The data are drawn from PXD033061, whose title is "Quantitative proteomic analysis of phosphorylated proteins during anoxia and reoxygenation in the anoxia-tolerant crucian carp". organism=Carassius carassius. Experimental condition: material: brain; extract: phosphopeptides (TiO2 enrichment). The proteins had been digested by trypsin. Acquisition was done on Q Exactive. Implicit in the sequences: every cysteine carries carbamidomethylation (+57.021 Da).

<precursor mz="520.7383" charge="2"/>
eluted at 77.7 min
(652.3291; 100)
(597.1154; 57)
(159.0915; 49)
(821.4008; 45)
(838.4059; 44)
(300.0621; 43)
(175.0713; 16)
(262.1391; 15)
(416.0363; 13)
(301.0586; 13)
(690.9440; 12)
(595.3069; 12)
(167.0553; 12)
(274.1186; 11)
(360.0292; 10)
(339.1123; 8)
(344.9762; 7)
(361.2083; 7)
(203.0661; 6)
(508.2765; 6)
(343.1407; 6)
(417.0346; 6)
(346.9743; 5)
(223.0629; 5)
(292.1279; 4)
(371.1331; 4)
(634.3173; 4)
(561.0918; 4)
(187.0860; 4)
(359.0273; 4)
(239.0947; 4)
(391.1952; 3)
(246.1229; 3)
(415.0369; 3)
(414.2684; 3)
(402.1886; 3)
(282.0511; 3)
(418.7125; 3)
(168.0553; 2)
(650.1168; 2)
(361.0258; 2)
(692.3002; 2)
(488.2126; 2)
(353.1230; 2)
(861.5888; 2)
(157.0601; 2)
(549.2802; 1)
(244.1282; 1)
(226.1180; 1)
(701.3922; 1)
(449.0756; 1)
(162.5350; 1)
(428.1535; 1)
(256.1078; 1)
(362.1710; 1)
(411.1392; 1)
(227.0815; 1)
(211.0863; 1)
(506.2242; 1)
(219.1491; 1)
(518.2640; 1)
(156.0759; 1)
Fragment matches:
mz,ion
159.09,imm. W
175.07,a_2+
203.07,b_2+
244.13,y_2-H2O+
246.12,int(SW-CO)
256.11,int(SW-H2O)
262.14,y_2+
274.12,int(SW)
292.13,int(GSF)
361.21,y_3+
362.17,int(FVD)
371.13,b_3-H2O+
391.20,int(GSFV)
428.15,b_4-H2O+
508.28,y_4+
595.31,y_5+
634.32,y_6-H2O+
652.33,y_6+
838.41,y_7+
Peptide matches:
1. DSWGSFVDK, 99%
PTMs: none; Molecular formula: C47H65N11O16; Calculated monoisotopic mass: 1039.4611 Da; Bonds covered: 6 of 8; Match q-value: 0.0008; Measured neutral mass: 1039.462 Da